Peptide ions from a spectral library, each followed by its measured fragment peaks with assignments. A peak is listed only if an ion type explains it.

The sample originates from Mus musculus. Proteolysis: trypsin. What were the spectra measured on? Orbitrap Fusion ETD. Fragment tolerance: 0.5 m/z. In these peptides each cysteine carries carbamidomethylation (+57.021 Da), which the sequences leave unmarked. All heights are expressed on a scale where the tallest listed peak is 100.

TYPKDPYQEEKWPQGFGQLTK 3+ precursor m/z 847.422
645.50 : 8.1 = y(11)(2+)
693.34 : 7.4 = y(6)
759.58 : 100.0 = y(19)(3+)
783.54 : 15.9 = b(12)(2+)
832.19 : 20.5 = b(13)(2+)
968.71 : 39.5 = y(16)(2+)
975.48 : 26.1 = y(9)
976.49 : 20.0 = y(9) iso1
1138.92 : 56.6 = y(19)(2+)
1161.55 : 10.5 = y(10)
Confidence: near certain

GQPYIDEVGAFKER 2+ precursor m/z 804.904
559.32 : 3.0 = b(5)
579.35 : 4.4 = y(4)
650.34 : 3.0 = y(5)
707.34 : 10.9 = y(6)
712.59 : 100.0 = y(12)(2+)
796.05 : 15.9 = precursor-H2O(2+)
935.42 : 13.7 = y(8)
936.48 : 6.6 = y(8) iso1
1050.47 : 10.8 = y(9)
1163.51 : 5.6 = y(10)
1164.45 : 4.8 = y(10) iso1
1423.68 : 9.0 = y(12)
1424.69 : 7.6 = y(12) iso1
Confidence: near certain

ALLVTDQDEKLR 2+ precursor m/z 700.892
298.22 : 4.3 = b(3)
552.23 : 9.1 = y(9)(2+)
613.34 : 4.6 = b(6)
660.59 : 100.0 = y(5)
903.39 : 4.4 = y(7)
1004.40 : 10.4 = y(8)
1005.38 : 4.8 = y(8) iso1
1103.50 : 4.9 = y(9)
1104.56 : 3.4 = y(9) iso1
Confidence: near certain